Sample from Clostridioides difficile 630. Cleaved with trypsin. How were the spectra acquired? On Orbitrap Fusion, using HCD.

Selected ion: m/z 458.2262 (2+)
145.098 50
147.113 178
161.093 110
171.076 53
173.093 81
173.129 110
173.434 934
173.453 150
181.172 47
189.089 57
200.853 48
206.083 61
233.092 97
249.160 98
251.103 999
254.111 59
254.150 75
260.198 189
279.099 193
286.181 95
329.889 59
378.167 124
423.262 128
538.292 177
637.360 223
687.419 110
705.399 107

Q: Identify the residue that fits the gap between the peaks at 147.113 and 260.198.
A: For a gap of 113.085, the match is leucine or isoleucine (L/I), with residue mass 113.084.

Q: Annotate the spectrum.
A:
y(1) 147.113
a(2) 251.103
y(2) 260.198
b(2) 279.099
b(3) 378.167
y(3) 423.262
y(4) 538.292
y(5) 637.360

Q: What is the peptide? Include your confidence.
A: DYVDYLK [near certain, 99%]

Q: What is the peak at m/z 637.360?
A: The signal at m/z 637.360 is annotated y(5): the last 5 residues (VDYLK), charge 1+.